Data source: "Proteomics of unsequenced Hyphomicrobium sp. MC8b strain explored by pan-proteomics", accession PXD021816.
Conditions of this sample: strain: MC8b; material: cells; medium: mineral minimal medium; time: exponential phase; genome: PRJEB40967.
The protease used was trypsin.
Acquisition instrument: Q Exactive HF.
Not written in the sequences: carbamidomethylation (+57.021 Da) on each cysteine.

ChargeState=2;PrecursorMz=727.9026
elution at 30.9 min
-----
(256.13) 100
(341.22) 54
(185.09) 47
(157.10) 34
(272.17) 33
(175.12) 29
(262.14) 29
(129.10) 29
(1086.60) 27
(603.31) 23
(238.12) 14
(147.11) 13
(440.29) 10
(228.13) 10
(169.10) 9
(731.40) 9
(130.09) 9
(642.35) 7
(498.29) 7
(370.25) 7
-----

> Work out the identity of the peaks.
147.11 = y_1 +K, 262.14 = y_2 +D, 603.31 = y_5 +NNI, 731.40 = y_6 +K, 1086.60 = y_9 +NQL, 185.09 = b_2 +SP, 256.13 = b_3 +A, 129.10 = y_1-H2O, 130.09 = y_1-NH3, 238.12 = b_3-H2O, 157.10 = a_2, 228.13 = a_3, 169.10 = int PA, 370.25 = int QLK

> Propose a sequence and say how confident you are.
SPAINQLKNNIDK, probability 99%

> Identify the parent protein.
Two-component system, NtrC family, nitrogen regulation response regulator NtrX (SAMN04488557_4015, A0A1I7NWG6, Hyphomicrobium facile), residues 146 to 158; number of other genes with the same peptide: 1.